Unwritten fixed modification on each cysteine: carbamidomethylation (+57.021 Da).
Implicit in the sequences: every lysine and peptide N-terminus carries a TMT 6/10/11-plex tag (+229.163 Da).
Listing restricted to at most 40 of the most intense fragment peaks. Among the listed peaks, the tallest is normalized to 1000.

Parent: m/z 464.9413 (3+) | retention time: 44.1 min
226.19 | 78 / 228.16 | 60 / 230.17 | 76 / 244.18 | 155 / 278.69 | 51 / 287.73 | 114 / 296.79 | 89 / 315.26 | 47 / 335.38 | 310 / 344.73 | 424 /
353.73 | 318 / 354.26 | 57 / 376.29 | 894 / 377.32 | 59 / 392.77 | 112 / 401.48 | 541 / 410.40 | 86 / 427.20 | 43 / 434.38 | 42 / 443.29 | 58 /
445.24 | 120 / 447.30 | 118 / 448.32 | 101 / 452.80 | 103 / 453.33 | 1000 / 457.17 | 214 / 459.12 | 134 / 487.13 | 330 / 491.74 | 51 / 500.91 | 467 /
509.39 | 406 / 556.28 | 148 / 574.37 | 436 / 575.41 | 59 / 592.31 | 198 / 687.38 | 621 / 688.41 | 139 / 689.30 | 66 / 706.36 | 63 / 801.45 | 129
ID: GSISLNESK (0.99)
Modified residues: only the fixed ones; Elemental formula: C54[13C]8H107N13[15N]2O20; Bonds covered: 5 of 8; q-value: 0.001; Protein match: Photosystem II manganese-stabilizing protein (psbO, A1XYU1); Residues the ladder does not order: G1-I3, E7-S8
Peak assignments:
| m/z | ion |
|---|---|
| 244.18 | b3++ |
| 278.69 | b4-H2O++ |
| 287.73 | b4++ |
| 296.79 | y3++ |
| 335.38 | b5-H2O++ |
| 353.73 | y4++ |
| 376.29 | y1 |
| 377.32 | y1 M+1 |
| 401.48 | b6++ |
| 410.40 | y5++ |
| 459.12 | parent-H2O+++ |
| 509.39 | b8++ |
| 556.28 | b4-H2O |
| 574.37 | b4 |
| 575.41 | b4 M+1 |
| 592.31 | y3 |
| 687.38 | b5 |
| 688.41 | b5 M+1 |
| 706.36 | y4 |
| 801.45 | b6 |

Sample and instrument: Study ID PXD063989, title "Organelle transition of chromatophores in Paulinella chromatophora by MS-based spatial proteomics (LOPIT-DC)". The biological material was derived from Paulinella chromatophora. Spatial proteomics (LOPIT-DC) of the amoeba Paulinella chromatophora to map protein localisation, including the recently acquired photosynthetic chromatophore organelle. Four independent cultures were lysed and fractionated by differential ultracentrifugation into 10 fractions plus whole cell lysate, which were TMT-labelled and pooled per replicate. Sample conditions: material: cells; channels: 10 differential centrifugation fractions plus whole cell lysate. enzyme=trypsin. Instrument and fragmentation method: Orbitrap Fusion Lumos, CID. Fragment m/z values are accurate only to about 0.5.